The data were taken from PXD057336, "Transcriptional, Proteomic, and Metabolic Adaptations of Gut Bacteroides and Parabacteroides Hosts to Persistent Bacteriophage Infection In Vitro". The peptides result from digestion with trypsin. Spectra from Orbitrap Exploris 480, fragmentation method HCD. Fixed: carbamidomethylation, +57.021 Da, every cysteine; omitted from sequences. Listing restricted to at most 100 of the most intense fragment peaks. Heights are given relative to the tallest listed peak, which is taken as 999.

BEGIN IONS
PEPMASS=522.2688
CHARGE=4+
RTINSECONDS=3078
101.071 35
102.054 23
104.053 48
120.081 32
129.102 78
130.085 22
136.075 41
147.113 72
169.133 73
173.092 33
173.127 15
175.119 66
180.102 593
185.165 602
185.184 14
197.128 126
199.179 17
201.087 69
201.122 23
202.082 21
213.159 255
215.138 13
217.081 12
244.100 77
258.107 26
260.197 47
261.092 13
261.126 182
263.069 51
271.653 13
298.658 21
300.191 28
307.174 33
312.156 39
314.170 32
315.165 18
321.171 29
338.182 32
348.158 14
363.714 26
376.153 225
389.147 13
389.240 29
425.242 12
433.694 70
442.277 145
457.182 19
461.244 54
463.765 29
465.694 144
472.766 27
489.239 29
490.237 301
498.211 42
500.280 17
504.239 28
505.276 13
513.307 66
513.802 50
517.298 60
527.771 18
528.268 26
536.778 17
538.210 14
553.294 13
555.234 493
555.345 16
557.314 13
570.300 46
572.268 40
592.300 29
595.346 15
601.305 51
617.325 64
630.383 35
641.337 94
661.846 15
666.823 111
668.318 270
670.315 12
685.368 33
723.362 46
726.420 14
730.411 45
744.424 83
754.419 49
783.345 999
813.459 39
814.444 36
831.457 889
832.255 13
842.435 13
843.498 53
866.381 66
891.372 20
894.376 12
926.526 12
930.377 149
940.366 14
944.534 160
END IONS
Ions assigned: 175.119 is y1 +R | 442.277 is y4 +PAV | 813.459 is y7 +QKD | 536.778 is y9^2 +QM | 601.305 is y10^2 +E | 666.823 is y11^2 +M | 723.362 is y12^2 +L | 570.300 is b5 | 641.337 is b6 +A | 321.171 is b6^2 | 754.419 is b7 +L | 527.771 is y9-H2O^2 | 528.268 is y9-NH3^2 | 592.300 is y10-H2O^2 | 129.102 is a2 | 726.420 is a7 | 101.071 is imm. Q | 102.054 is imm. E | 104.053 is imm. M
Interpretation: GVRQEALMEQMQKDPAVR (high, 90%)
Mods: none
Calculated mass: 2085.0459 Da
Precursor mass error: +0.1 ppm
Bond coverage: 8 of 17
Order not shown by the fragments: G1-E5, Q10-M11, Q12-D14, P15-V17
Looks chimeric with: LM[+15.9949]DIGCYR, 2+, precursor 522.24. Ions: 261.126 is b2 | 338.182 is y2 | 376.153 is b3 | 489.239 is b4 | 498.211 is y3 | 555.234 is y4 | 668.318 is y5 | 783.345 is y6 | 930.377 is y7